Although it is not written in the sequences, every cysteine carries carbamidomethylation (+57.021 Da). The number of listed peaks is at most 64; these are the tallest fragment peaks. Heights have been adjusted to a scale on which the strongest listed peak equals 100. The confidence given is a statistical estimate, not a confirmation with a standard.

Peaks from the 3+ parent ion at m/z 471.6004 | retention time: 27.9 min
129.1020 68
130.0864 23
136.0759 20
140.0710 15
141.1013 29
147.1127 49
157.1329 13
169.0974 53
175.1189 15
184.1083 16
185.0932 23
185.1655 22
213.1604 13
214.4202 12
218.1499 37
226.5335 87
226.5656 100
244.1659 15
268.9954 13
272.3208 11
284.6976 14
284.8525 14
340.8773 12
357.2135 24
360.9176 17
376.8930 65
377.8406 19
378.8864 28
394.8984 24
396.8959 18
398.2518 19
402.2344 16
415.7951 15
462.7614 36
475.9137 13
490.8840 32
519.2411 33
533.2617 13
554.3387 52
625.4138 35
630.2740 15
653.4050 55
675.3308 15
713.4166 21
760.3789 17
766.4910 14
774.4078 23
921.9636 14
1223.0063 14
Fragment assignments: {"129.1020": "y(1)-H2O", "653.4050": "b(6)", "554.3387": "b(5)", "147.1127": "y(1)", "218.1499": "y(2)", "625.4138": "a(6)", "519.2411": "y(5)", "130.0864": "y(1)-NH3", "398.2518": "b(3)", "760.3789": "y(7)", "630.2740": "y(6)-NH3", "766.4910": "b(7)"}
ID: RLQVGVIQGEDAK, 99%
Elemental formula: C60H105N19O20; Calculated monoisotopic mass: 1411.7783 Da; Intensity explained: 32%; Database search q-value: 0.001; Protein: Cytochrome b5 heme-binding domain-containing protein (FOMPIDRAFT_1138891, S8ERQ4); Observed mass: 1411.779 Da

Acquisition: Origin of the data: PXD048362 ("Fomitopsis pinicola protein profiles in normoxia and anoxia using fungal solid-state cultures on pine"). The analysed material came from Fomitopsis pinicola. Digestion of the proteins employed trypsin. These spectra were measured on Orbitrap Exploris 480.